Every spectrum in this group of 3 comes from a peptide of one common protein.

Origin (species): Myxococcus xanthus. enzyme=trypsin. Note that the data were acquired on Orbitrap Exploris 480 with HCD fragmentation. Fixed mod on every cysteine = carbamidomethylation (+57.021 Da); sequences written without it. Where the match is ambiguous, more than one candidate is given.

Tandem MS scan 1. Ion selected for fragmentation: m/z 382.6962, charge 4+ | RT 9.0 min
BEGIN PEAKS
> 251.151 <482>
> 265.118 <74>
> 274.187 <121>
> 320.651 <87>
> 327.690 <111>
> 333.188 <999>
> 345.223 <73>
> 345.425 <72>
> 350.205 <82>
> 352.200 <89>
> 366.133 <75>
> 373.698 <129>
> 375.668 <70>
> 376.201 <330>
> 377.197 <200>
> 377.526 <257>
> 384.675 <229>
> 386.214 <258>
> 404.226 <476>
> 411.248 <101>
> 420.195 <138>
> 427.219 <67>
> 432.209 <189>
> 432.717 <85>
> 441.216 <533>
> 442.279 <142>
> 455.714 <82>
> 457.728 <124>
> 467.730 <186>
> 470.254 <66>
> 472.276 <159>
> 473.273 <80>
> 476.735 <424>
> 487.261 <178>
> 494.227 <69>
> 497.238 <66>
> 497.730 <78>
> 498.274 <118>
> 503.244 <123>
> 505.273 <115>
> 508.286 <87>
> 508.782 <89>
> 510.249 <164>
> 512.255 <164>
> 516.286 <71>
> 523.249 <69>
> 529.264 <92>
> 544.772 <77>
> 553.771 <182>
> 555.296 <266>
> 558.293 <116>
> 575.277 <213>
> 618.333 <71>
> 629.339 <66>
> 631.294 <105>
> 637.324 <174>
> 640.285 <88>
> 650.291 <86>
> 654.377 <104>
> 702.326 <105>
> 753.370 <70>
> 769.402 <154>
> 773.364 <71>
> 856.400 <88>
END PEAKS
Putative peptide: IHTTYHQAATATGR (confident)
Assigned peaks: b2 (251.15); internal TY (265.12); y3 (333.19); b3 (352.20); y4-H2O (386.21); y4 (404.23); b7-H2O++ (432.21); b7++ (441.22); b8-H2O++ (467.73); b8++ (476.74); y5-H2O (487.26); b9-H2O++ (503.24); y5 (505.27); b9++ (512.26); y10-H2O++ (529.26); b10-H2O++ (553.77); y7-H2O (629.34); b6 (753.37)

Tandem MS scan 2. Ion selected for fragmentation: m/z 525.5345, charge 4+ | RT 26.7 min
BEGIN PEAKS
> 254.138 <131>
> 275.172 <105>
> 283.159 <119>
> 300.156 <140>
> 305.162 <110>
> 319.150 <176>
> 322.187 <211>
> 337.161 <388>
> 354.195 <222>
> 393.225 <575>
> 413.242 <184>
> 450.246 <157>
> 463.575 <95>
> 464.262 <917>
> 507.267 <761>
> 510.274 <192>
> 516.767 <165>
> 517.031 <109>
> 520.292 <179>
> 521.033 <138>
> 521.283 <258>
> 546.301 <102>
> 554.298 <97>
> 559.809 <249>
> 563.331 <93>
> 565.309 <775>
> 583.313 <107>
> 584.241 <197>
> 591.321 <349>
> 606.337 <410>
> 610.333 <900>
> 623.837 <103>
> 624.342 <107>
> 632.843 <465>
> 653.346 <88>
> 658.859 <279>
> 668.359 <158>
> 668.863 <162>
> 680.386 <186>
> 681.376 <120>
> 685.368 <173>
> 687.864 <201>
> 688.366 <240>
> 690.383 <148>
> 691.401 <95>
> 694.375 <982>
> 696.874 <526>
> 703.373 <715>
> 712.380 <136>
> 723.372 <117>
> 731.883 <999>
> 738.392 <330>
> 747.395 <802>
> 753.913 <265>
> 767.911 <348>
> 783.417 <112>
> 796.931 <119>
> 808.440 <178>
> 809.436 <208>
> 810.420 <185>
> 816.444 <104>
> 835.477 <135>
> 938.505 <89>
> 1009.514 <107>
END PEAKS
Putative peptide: HAQLGVTQVRPEAFTAAFR (confident)
Assigned peaks: b5++ (254.14); y5++ (283.16); y2-NH3 (305.16); b3-H2O (319.15); y2 (322.19); b3 (337.16); b7++ (354.20); y3 (393.23); b4 (450.25); y4 (464.26); b5 (507.27); p-H2O++++ (521.03); p-NH3++++ (521.28); y5 (565.31); y10++ (583.31); b6 (606.34); y11-H2O++ (623.84); y11-H2O++ isotope (624.34); y11++ (632.84); b12++ (658.86); b13-H2O++ (685.37); y12-H2O++ (687.86); y12-NH3++ (688.37); b13++ (694.38); y12++ (696.87); y6 (712.38); y13-H2O++ (738.39); y13++ (747.40); b14++ (767.91); y7 (783.42); y14++ (796.93); b15-H2O++ (809.44); y15-H2O++ (816.44); y9 (1009.51)

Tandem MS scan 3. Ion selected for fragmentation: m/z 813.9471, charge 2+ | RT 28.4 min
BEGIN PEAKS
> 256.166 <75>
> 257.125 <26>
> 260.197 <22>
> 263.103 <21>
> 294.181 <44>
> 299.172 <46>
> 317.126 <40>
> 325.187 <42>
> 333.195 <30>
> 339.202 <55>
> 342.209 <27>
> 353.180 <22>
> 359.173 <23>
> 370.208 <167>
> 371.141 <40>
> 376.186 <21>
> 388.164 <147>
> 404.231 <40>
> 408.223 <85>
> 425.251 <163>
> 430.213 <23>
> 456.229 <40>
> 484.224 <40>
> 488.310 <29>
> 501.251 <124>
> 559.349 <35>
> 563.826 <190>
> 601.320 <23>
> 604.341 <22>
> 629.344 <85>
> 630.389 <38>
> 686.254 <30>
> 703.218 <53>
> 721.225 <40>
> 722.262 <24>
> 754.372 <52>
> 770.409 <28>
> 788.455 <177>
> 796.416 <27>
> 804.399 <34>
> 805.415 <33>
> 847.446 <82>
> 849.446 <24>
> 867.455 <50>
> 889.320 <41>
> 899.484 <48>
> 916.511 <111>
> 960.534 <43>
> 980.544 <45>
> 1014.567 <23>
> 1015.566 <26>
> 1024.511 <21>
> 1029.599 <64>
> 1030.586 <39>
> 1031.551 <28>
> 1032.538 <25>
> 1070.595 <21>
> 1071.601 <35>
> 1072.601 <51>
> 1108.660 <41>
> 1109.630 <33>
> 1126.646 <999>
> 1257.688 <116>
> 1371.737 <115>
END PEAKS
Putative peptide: AAINMPIQGTAADLIK (confident)
Assigned peaks: b3 (256.17); y2 (260.20); internal AIN (299.17); internal PIQ (339.20); b4-NH3 (353.18); internal INM (359.17); b4 (370.21); internal AINM (430.21); internal INMP (456.23); b5-NH3 (484.22); y4 (488.31); b5 (501.25); y5 (559.35); y11++ (563.83); y12++ (629.34); y6 (630.39); y8 (788.46); y9-NH3 (899.48); y9 (916.51); y10 (1029.60); y11-NH3 (1109.63); y11 (1126.65); y12 (1257.69); y13 (1371.74)

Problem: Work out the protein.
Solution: DNA polymerase I (polA, A0AAE6FZW6).

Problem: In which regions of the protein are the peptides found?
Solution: HAQLGVTQVRPEAFTAAFR (369-387), IHTTYHQAATATGR (635-648), AAINMPIQGTAADLIK (822-837).

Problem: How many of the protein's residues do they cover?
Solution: 5% coverage, from 49 of 908 residues.